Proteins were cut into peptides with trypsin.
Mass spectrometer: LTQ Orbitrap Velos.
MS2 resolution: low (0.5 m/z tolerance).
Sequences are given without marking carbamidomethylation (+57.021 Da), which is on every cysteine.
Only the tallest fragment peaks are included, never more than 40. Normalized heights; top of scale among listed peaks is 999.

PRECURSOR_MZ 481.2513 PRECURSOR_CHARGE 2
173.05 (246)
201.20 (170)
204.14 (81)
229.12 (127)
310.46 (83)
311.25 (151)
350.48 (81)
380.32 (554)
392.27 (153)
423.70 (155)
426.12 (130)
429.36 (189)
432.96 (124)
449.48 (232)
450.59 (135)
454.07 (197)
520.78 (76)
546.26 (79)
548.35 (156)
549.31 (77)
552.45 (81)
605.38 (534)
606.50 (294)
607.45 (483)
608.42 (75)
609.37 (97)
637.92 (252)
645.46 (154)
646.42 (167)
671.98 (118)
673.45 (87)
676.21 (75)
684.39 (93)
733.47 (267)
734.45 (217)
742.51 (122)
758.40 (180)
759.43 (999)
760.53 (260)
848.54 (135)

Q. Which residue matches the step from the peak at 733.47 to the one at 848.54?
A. The residue matching the gap of 115.07 is aspartate (D), residue mass 115.03.

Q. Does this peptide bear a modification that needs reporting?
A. No, none to report.

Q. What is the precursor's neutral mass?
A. 960.488 Da; that is (m/z − 1.00728) times 2.

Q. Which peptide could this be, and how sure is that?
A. IDGAGGVSTGK
Reliability: firm, 99%

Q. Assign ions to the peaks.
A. a(2) (201.20), y(2) (204.14), b(2) (229.12), y(4) (392.27), y(6) (548.35), y(7) (605.38), y(8) (676.21), y(9) (733.47), b(9) (758.40), y(10) (848.54)

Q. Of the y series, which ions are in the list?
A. y2, y4, y6, y7, y8, y9 and y10.